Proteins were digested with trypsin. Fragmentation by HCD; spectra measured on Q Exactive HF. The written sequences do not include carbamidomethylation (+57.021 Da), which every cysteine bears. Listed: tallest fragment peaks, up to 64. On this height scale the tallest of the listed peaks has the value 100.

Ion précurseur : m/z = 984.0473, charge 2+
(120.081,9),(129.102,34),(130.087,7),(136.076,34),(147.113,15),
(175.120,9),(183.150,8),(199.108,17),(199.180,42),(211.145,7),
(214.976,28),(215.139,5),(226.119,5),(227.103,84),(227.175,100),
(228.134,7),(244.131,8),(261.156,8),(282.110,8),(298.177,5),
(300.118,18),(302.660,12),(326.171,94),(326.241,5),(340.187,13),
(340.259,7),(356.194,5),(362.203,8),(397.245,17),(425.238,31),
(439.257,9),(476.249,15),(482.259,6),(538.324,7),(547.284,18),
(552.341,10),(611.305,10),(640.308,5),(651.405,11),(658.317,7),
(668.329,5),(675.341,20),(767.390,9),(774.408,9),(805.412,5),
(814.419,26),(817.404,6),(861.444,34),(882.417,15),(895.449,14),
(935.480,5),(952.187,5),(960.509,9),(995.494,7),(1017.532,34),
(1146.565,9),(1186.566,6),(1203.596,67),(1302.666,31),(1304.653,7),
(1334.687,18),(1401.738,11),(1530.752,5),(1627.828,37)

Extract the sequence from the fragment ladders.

Precursor (2+) at m/z 984.0473: neutral mass 1966.080 Da.

The y ions, taken from the C-terminus, build up from water plus a proton (19.018):
y1 147.113: +128.095 = K
y2 261.156: +114.043 = N
y3 362.203: +101.047 = T
y4 476.249: +114.046 = N
y5 547.284: +71.035 = A
y6 675.341: +128.057 = Q
y7 774.408: +99.067 = V
y8 861.444: +87.036 = S
y9 960.509: +99.065 = V
y10 1017.532: +57.023 = G
y11 1146.565: +129.033 = E
y12 1203.596: +57.031 = G
y13 1302.666: +99.070 = V
y14 1401.738: +99.072 = V
y16 1627.828: +226.090 = a mass that would fit E + P
Last y ion to whole peptide (MH+): 339.26 = a gap of unknown composition

The b ladder begins at 1.007 (a proton) and is read from the N-terminus:
b2 227.175: +226.168 = a gap consistent with L/I + L/I
b3 340.259: +113.084 = L/I

Result: [226.168 Da]L[226.090 Da]VVGEGVSVQANTNK, incomplete where a mass is shown. Leu and Ile weigh the same, so both are written L.

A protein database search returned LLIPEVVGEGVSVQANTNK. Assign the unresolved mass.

LL weighs 226.168, for the gap of 226.168.
PE weighs 226.095, for the gap of 226.090.
Calculated mass 1966.074 Da; observed 1966.080 Da.

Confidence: almost certain, 99%
Explained peaks:
129.102	y1-H2O
130.087	y1-NH3
147.113	y1
183.150	int. IP-CO
199.108	int. PE-CO
199.180	a2
211.145	int. IP
227.103	int. PE
227.175	b2
228.134	int. VQ
244.131	y2-NH3
261.156	y2
326.171	int. PEV
340.187	int. IPE
340.259	b3
362.203	y3
425.238	int. PEVV
439.257	int. IPEV
476.249	y4
482.259	int. PEVVG
547.284	y5
611.305	int. PEVVGE
658.317	y6-NH3
675.341	y6
774.408	y7
805.412	y16-H2O^2+
814.419	y16^2+
861.444	y8
960.509	y9
1017.532	y10
1146.565	y11
1186.566	y12-NH3
1203.596	y12
1302.666	y13
1401.738	y14
1627.828	y16